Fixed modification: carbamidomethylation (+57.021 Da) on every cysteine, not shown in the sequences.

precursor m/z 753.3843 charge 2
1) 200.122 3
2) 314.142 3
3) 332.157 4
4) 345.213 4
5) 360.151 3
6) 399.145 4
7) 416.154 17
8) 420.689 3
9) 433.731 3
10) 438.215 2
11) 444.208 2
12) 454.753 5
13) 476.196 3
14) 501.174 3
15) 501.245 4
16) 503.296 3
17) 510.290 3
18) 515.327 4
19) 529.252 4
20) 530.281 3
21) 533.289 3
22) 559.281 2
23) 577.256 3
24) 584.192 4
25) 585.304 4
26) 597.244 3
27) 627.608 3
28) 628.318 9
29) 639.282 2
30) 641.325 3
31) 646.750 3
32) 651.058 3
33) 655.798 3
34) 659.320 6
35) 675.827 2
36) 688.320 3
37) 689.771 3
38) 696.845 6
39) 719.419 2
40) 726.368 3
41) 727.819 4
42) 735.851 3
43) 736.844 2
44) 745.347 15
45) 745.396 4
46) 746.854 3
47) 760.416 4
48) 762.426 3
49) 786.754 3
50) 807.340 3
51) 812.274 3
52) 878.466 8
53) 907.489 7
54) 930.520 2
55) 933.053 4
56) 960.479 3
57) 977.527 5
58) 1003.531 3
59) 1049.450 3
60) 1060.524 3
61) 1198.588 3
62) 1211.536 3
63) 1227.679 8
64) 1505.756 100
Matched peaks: b3 at 416.154 | b5 at 628.318 | y11 at 1227.679 | y8 at 878.466 | y9 at 977.527 | y3 at 345.213 | y5 at 515.327
Top candidate: YDHLVTFDGLPTK - almost certain, 99%
Formula: C70H104N16O21
Mass error: -1.4 ppm
Explained intensity: 16%
From protein: HAD-superfamily hydrolase, subfamily IA, variant 3 (Fjoh_0350, A5FN28)
Position in protein: 39-51
Precursor neutral mass: 1504.754 Da
Residues whose order the peaks leave open: Y1-D2, T6-D8, G9-L10, P11-K13

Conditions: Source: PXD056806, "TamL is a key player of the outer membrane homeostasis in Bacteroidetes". organism=Flavobacterium johnsoniae. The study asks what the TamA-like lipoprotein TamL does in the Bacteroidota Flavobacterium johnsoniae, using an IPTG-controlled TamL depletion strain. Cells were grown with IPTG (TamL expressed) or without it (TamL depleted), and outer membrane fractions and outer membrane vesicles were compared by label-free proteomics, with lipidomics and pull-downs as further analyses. Recorded for this sample: medium: CYE medium. The digest was prepared with trypsin. MS instrument: timsTOF Pro.